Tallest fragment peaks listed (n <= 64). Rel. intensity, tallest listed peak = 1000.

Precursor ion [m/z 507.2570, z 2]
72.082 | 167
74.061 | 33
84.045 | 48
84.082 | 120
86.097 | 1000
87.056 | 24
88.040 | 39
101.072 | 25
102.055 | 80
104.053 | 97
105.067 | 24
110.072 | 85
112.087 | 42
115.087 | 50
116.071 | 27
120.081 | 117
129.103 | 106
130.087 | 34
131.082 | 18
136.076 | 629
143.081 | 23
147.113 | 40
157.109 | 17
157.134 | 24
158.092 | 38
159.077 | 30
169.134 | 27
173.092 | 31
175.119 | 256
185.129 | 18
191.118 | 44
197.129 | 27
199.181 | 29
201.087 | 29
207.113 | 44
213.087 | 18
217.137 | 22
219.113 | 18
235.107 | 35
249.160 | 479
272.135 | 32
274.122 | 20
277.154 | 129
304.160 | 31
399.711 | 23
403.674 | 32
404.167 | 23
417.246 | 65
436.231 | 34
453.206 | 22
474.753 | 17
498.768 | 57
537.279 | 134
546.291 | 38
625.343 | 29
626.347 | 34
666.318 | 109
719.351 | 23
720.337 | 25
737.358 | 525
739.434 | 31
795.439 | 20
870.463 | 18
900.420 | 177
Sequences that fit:
1) IYAETFNR | 99%
Precursor mass error: +1.6 ppm | Intensity explained: 72% | Cleavages seen: 6 of 7 | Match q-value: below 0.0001
Explained peaks: 86.097 [imm(L/I)], 136.076 [imm(Y)], 737.358 [y6], 249.160 [a2], 175.119 [y1], 900.420 [y7], 537.279 [y4], 277.154 [b2], 120.081 [imm(F)], 666.318 [y5], 102.055 [imm(E)], 84.045 [imm(E-H2O)], 207.113 [int. YA-CO], 112.087 [imm(R-NH3)], 158.092 [y1-NH3], 235.107 [int. YA], 436.231 [y3], 74.061 [imm(T)], 272.135 [y2-NH3], 173.092 [int. AE-CO], 201.087 [int. AE], 720.337 [y6-NH3], 87.056 [imm(N)], 719.351 [y6-H2O], 157.109 [y1-H2O]

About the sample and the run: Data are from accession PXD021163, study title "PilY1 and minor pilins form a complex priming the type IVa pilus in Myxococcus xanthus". The sample was sourced from Myxococcus xanthus DK 1622. Experimental condition: strain: DK1622 derivative. The digesting enzyme was trypsin. The data come from Q Exactive.